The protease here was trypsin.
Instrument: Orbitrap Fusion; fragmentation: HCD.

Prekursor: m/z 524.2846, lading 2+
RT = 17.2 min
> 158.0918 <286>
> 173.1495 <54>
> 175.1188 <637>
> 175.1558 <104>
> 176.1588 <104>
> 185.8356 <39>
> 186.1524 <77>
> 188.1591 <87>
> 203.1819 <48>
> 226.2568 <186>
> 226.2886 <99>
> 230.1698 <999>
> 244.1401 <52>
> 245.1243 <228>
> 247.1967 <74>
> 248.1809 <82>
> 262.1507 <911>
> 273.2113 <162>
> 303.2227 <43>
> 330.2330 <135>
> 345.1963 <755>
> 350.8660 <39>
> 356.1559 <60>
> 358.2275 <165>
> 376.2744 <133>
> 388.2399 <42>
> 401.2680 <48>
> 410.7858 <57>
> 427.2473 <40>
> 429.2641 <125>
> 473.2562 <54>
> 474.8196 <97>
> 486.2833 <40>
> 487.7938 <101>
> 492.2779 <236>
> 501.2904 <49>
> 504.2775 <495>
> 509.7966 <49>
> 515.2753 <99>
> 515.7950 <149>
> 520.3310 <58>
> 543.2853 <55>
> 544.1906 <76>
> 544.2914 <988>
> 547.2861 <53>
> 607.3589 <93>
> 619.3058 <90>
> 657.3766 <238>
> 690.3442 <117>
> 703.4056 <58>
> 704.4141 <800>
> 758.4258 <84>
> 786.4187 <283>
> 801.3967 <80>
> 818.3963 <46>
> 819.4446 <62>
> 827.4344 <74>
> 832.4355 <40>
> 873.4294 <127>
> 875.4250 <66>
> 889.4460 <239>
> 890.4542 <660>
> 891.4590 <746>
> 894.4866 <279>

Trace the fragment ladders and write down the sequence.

A neutral mass of 1046.555 Da follows from the precursor at m/z 524.2846 with charge 2+.

y series, reading in from the C-terminus, initial value water plus a proton (19.018):
y1 175.1188: +156.1010 = R
y2 262.1507: +87.0319 = S
y4 504.2775: +242.1268 = possibly E + L/I (order not shown)
y5 619.3058: +115.0283 = D
y6 690.3442: +71.0384 = A
Spacing between the final y ion and MH+: 357.22 = Q with the terminal +229.16

b series from the N-terminal end, starting value H+ (1.007):
b1 358.2275: +357.2202 = Q with the terminal +229.16
b2 429.2641: +71.0366 = A
b3 544.2914: +115.0273 = D
b4 657.3766: +113.0852 = L/I
b5 786.4187: +129.0421 = E
From the final b ion to the whole peptide (MH+ minus water): 243.13 = possibly R + S (order not shown)

So the match is [+229.1629]-QADIESR, and its mass works out to 1046.556 Da. Note that the steps do not separate L from I.

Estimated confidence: 98%
Annotation: 230.1698 is cleaved tag, 544.2914 is b3, 262.1507 is y2, 175.1188 is y1, 504.2775 is y4, 158.0918 is y1-NH3, 786.4187 is b5, 657.3766 is b4, 245.1243 is y2-NH3, 358.2275 is b1, 330.2330 is a1, 429.2641 is b2, 690.3442 is y6, 515.2753 is parent-H2O++, 619.3058 is y5, 758.4258 is a5, 244.1401 is y2-H2O, 401.2680 is a2